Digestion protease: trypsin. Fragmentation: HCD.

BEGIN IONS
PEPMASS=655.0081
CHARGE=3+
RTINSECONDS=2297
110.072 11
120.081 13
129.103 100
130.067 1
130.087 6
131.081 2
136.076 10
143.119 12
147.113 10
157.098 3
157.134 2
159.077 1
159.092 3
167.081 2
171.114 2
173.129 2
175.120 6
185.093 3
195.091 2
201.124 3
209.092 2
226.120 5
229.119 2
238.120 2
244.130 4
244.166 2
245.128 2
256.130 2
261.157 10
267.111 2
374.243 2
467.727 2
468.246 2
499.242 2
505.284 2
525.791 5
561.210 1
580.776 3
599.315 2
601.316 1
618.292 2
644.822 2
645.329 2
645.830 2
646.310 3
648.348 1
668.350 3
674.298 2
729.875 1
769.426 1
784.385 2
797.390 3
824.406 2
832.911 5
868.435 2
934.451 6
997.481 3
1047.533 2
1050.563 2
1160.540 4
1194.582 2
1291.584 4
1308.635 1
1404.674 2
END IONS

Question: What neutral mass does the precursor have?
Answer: 1962.002 Da, calculated as (m/z − 1.00728) × 3.

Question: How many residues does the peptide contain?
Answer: 17 residues long.

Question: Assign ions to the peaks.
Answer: 147.11 = y1, 261.16 = y2, 131.08 = y2++, 374.24 = y3, 505.28 = y4, 668.35 = y5, 797.39 = y6, 934.45 = y7, 467.73 = y7++, 1047.53 = y8, 1308.64 = y10, 784.39 = y13++, 832.91 = y14++, 171.11 = b2, 769.43 = b8, 648.35 = b12++, 729.88 = b13++, 129.10 = y1-H2O, 130.09 = y1-NH3, 244.13 = y2-NH3, 645.83 = y10-H2O++, 646.31 = y10-NH3++, 824.41 = y14-NH3++, 143.12 = a2, 238.12 = int PSA-H2O, 256.13 = int PSA, 618.29 = int PSATNF, 110.07 = imm. H, 120.08 = imm. F, 136.08 = imm. Y

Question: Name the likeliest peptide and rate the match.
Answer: GIKPSATNFLHEYMINK (0.99)

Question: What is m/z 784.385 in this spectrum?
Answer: What appears at m/z 784.385 is y13++, namely the last 13 residues (SATNFLHEYMINK), charge 2+.

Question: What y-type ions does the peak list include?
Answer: y1, y2, y3, y4, y5, y6, y7, y8, y10, y13 and y14.

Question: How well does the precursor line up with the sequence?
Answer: The calculated m/z comes out at 655.0084, for an error of -0.4 ppm.